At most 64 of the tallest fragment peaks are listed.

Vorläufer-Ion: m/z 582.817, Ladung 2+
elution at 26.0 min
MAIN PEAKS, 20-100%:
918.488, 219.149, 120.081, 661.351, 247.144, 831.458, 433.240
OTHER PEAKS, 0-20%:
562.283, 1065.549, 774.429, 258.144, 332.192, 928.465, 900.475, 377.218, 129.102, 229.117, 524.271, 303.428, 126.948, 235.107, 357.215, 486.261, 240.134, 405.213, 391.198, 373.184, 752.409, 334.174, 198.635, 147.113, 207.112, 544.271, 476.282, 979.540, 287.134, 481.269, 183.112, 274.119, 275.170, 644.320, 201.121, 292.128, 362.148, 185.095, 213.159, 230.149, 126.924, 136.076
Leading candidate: VFSGIVETGQK (prob. 65%) / VFSGLVETGQK (prob. 30%)
Peak labels, taking the likeliest candidate:
ion	m/z
imm F	120.081
y1-H2O	129.102
y1	147.113
internal-VE-CO	201.121
internal-FS-CO	207.112
internal-IV	213.159
a2	219.149
internal-VE	229.117
internal-FS	235.107
b2	247.144
y2-NH3	258.144
internal-FSG-H2O	274.119
y2	275.170
internal-TGQ	287.134
internal-FSG	292.128
y3	332.192
b3	334.174
internal-SGIV	357.215
b4-H2O	373.184
b4	391.198
internal-FSGI	405.213
y4	433.240
y10-H2O++	524.271
y5-H2O	544.271
y5	562.283
y6-NH3	644.320
y6	661.351
y7	774.429
y8	831.458
y9-H2O	900.475
y9	918.488
y10	1065.549

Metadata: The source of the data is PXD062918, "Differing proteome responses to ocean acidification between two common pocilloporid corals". Sample from Stylophora pistillata. Digested with trypsin. Fragmented by HCD.